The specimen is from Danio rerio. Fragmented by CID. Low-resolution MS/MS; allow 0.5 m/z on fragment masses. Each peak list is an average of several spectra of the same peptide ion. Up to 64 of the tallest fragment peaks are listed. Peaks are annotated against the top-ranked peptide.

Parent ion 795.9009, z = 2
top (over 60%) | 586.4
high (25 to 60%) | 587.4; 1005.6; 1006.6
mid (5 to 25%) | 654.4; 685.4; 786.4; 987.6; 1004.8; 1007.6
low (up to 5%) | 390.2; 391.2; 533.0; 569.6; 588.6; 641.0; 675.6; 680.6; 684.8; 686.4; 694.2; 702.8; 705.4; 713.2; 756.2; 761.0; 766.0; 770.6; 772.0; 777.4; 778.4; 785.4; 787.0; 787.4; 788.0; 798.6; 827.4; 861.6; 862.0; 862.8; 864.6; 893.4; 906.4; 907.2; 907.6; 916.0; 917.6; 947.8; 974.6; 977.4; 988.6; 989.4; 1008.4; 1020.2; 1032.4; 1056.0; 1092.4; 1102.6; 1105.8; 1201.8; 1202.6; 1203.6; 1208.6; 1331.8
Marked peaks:
586.4: y5
1005.6: b9
1006.6: b9 isotope
587.4: y5 isotope
685.4: y6
987.6: b9-18
1201.8: b11
390.2: y3
906.4: b8
988.6: b9-18 isotope
1102.6: b10
Leading candidate: AVIFEDC[Carbamidomethyl]AVPVTNR
Probability correct: 99%
Also possible: n/a
Mods: carbamidomethylation on C7; Elemental formula: C69H111N19O22S; Explained intensity: 60%; Cleavages seen: 4 of 13